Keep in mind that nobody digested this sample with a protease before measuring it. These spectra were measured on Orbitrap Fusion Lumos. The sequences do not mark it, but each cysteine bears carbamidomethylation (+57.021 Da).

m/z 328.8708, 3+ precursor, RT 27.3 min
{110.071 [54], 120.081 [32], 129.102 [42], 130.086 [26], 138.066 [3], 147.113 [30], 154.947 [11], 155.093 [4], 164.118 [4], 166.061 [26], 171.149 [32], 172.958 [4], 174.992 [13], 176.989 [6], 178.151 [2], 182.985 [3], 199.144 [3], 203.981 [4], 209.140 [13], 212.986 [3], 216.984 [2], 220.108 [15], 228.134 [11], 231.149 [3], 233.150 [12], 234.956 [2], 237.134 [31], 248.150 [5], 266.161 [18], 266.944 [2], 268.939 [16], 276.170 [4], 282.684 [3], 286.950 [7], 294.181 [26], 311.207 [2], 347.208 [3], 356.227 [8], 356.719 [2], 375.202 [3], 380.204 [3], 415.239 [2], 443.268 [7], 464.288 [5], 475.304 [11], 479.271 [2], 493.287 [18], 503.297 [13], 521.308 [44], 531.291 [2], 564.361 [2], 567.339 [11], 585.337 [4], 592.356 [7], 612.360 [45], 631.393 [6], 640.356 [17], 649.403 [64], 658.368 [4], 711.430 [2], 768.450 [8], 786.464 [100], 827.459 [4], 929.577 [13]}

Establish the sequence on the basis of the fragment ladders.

The precursor has m/z 328.8708 and charge 3+, which gives a neutral mass of 983.591 Da.

The y ladder begins at 19.018 (water plus a proton) and is read from the C-terminus:
y1 147.113: +128.095 = K
y2 294.181: +147.068 = F
y4 464.288: +170.107 = a gap consistent with A + V, or G + L/I
y5 521.308: +57.020 = G
y6 649.403: +128.095 = K
y7 786.464: +137.061 = H
Step from the final y ion to the whole peptide (MH+): 198.13 = a gap consistent with V + V

The steps fix [198.13]HKG[170.107]FK, where a mass stands for residues that they leave open.

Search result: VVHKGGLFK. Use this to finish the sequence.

198.13 Da is VV, whose residues add up to 198.137.
170.107 Da is GL, whose residues add up to 170.106.
Its calculated mass is 983.592 Da, and the precursor gives 983.591.

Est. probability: 0.99
Assigned peaks:
110.07 → H immonium
120.08 → F immonium
129.10 → y1-H2O
130.09 → y1-NH3
147.11 → y1
171.15 → a2
199.14 → b2
209.14 → int(VH-CO)
228.13 → int(GGL)
237.13 → int(VH)
266.16 → int(HK)
276.17 → y2-H2O
294.18 → y2
356.23 → int(KGGL)
375.20 → int(GGLF)
380.20 → int(HKGG)
443.27 → y8++
464.29 → y4
521.31 → y5
649.40 → y6
786.46 → y7